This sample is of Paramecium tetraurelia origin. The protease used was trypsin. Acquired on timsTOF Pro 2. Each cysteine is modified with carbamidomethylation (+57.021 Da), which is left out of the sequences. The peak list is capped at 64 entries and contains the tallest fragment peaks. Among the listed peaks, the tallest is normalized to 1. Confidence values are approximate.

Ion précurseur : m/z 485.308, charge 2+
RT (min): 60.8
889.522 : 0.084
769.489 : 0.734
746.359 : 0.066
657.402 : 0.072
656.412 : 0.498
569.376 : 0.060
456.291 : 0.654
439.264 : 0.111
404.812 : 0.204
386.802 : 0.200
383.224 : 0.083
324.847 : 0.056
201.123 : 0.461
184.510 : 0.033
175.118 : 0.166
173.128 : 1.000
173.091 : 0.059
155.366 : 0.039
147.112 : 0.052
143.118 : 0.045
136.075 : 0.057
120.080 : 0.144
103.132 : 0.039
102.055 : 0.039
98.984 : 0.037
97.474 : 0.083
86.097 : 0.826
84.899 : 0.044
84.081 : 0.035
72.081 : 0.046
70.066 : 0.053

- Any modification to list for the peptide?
  No modifications to list.

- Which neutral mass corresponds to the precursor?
  From (m/z − 1.00728) × 2 we get 968.601 Da.

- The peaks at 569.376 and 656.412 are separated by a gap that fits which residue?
  The spacing comes out at 87.036. That corresponds to serine (S), residue mass 87.032.

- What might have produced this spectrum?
  SIISIPAIR
Reliability: 0.99

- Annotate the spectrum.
  immonium P	70.066
immonium L/I	86.097
a2	173.128
y1	175.118
b2	201.123
b4-H2O	383.224
y4-NH3	439.264
y4	456.291
y5	569.376
y6	656.412
y7	769.489

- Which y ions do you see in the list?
  y1, y4, y5, y6 and y7.

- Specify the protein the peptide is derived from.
  DNA/RNA-binding protein Alba-like domain-containing protein (GSPATT00017343001, A0DIW9), residues 90 to 98.

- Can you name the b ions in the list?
  b2.

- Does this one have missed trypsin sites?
  No, none.